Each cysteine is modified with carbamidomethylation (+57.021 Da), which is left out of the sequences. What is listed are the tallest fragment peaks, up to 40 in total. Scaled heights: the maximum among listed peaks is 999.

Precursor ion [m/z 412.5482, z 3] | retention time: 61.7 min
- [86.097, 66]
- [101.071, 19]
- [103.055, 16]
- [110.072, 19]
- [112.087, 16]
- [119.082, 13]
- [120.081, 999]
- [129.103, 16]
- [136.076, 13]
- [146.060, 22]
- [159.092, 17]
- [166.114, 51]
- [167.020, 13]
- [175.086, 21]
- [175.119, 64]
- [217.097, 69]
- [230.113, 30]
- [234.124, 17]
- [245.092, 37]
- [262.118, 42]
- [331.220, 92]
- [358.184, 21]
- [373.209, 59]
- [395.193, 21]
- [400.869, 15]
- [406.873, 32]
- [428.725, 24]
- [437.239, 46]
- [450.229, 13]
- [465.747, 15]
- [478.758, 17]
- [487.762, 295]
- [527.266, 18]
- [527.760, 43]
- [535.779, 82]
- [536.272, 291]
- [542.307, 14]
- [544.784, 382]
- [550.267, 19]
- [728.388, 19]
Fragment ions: 175.12 = y1 +R, 331.22 = y2 +R, 166.11 = y2(2+), 373.21 = y5(2+) +WLD, 437.24 = y6(2+) +Q, 487.76 = y7(2+) +T, 544.78 = y8(2+) +N, 262.12 = b2 +FN, 542.31 = y4-NH3, 728.39 = y5-NH3, 428.73 = y6-NH3(2+), 478.76 = y7-H2O(2+), 535.78 = y8-H2O(2+), 536.27 = y8-NH3(2+), 245.09 = b2-NH3, 234.12 = a2, 406.87 = precursor-NH3(3+), 230.11 = internal-TQ, 86.10 = immonium L/I, 101.07 = immonium Q, 112.09 = immonium R-NH3, 120.08 = immonium F, 159.09 = immonium W
Leading candidate: FNTQWLDRR
How sure: confident, 99%
Formula: C55H82N18O15
Precursor mass error: +1.7 ppm
Matched intensity: 88%
Protein match: Acetyl-CoA carboxylase (WBGene00095227, A0A2A6CU41)
Position in protein: 608-616
Measured neutral mass: 1234.623 Da

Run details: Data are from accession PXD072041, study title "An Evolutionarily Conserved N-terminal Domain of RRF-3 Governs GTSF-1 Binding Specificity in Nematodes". The study covers Caenorhabditis briggsae and Pristionchus pacificus. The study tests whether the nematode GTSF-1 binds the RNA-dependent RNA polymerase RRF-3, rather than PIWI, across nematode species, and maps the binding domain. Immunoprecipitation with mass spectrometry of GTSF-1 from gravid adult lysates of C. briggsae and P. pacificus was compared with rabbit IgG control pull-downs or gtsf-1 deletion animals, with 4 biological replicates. Experimental condition: material: whole animals (gravid adults); genotype: wild type; treatment: IgG control (rabbit IgG); time: adult; extract: immunoprecipitation. Proteolysis was carried out with trypsin. Spectra were acquired by HCD fragmentation; the instrument was Q Exactive Plus.